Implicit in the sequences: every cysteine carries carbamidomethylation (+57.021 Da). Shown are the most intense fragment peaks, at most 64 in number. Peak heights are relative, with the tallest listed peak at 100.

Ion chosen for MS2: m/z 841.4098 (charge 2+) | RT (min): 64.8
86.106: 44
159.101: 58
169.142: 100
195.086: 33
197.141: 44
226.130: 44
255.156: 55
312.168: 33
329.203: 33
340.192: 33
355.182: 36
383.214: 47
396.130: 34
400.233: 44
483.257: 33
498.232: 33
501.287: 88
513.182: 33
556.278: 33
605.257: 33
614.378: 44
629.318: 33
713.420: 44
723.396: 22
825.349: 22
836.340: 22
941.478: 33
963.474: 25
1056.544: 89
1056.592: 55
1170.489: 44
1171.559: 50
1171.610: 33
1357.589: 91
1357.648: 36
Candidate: GAPVWDDNNVITAGPR
Match confidence: high, 99%
Molecular formula: C73H112N22O24
Calculated mass: 1680.8220 Da
Error: -10.1 ppm
Cleavages seen: 8 of 15
Protein's organism: Helicobacter pylori
Fragment ions:
y3+ 329.203
y4+ 400.233
y5+ 501.287
y6+ 614.378
y7+ 713.420
y10+ 1056.544
y11+ 1171.559
y12+ 1357.648
y3-NH3+ 312.168
y4-NH3+ 383.214
y5-H2O+ 483.257
internal PVWD 498.232

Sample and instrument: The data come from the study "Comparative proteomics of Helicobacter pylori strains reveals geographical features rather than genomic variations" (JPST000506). Recorded for this sample: organism: Helicobacter pylori. Protein digestion was performed with trypsin.